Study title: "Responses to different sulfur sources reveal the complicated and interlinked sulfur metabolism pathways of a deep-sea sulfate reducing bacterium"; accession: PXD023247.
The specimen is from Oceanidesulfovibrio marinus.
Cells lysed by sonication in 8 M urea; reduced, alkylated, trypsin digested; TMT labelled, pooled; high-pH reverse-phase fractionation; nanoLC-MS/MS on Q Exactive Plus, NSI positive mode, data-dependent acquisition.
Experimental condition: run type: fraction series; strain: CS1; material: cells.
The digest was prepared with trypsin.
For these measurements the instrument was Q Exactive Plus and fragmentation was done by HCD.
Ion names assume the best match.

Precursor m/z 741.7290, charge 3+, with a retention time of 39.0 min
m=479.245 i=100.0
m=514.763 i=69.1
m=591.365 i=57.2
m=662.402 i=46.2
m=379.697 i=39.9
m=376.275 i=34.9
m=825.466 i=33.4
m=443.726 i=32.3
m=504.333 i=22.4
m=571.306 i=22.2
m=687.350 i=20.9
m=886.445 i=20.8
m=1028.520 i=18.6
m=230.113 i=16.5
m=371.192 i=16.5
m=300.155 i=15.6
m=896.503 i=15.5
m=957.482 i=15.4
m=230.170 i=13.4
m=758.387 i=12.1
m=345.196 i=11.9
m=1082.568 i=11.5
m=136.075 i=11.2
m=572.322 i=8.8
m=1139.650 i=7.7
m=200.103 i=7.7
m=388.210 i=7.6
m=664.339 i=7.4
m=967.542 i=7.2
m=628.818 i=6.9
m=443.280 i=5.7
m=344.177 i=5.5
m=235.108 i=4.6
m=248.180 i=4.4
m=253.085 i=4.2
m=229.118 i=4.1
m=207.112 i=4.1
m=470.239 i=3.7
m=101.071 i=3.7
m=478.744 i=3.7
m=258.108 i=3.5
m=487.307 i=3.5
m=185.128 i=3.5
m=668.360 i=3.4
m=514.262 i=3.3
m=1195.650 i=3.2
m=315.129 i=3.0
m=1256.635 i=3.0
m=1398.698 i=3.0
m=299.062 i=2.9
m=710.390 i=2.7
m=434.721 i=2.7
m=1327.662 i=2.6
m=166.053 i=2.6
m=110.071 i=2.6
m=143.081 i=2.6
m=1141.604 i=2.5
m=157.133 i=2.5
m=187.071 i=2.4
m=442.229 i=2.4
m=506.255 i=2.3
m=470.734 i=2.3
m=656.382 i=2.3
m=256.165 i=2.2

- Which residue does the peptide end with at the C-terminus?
  Lysine, K.

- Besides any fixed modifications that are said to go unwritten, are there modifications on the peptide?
  Yes, as follows: a TMT 6/10/11-plex tag on the N-terminus and a TMT 6/10/11-plex tag on K18.

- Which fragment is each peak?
  591.365 y3, 662.402 y4, 376.275 y1, 825.466 y5, 504.333 y2, 687.350 b5, 886.445 b7, 1028.520 b9, 371.192 AALD internal, 300.155 ALD internal, 896.503 y6, 957.482 b8, 230.170 tag ion, 758.387 b6, 1082.568 y8, 136.075 imm. Y, 572.322 b4, 200.103 AQ internal, 967.542 y7, 443.280 b3, 235.108 AY internal, 229.118 VE internal, 207.112 AY-CO internal, 101.071 imm. Q, 258.108 DAA internal, 487.307 y2-NH3, 185.128 AL internal, 1195.650 y9, 315.129 DAQ internal, 1256.635 b11, 1398.698 b13, 1327.662 b12, 143.081 AA internal, 1141.604 b10, 157.133 AL-CO internal, 187.071 DA internal, 256.165 AAL internal

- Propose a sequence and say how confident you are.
  (+229.16)-GGVEDAQAALDAAYASQK(+229.16)
Confidence: 99%

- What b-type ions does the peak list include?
  b3, b4, b5, b6, b7, b8, b9, b10, b11, b12 and b13.

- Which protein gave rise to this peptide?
  Aldehyde dehydrogenase (aldA, A0ABX6NFV9), residues 38 to 55.